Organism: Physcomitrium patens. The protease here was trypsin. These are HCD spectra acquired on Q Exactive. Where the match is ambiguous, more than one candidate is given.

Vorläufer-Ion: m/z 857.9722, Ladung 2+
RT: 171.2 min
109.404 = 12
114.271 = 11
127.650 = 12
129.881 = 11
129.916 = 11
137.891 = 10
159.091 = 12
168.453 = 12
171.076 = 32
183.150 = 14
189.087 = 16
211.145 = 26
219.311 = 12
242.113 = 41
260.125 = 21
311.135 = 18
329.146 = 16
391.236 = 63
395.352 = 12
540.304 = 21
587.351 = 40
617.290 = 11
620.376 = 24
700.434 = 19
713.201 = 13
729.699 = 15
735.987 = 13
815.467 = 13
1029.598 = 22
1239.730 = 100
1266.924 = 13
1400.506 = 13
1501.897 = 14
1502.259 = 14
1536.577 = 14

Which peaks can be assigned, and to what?
- y3, 391.236
- y5, 587.351
- y6, 700.434
- y7, 815.467
- y9, 1029.598
- y11, 1239.730
- y11(2+), 620.376
- b2, 189.087
- b3, 260.125
- b2-18, 171.076
- b3-18, 242.113
- b4-18, 329.146
- int(PI-28), 183.150
- int(PI), 211.145
- int(PITLD), 540.304

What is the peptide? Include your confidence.
STASEPITLDIPVPFK
Est. probability: 99%
Competing matches: none close

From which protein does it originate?
Pyruvate dehydrogenase E1 component subunit alpha (LOC112280645, A0A7I4DNF0), residues 119 to 134.

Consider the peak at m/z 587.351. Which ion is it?
The peak at m/z 587.351 is assigned to y5, which represents the last 5 residues (PVPFK), charge 1+.

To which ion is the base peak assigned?
The m/z 1239.730 peak is y11, meaning the last 11 residues (PITLDIPVPFK), charge 1+.

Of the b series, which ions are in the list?
b2 and b3.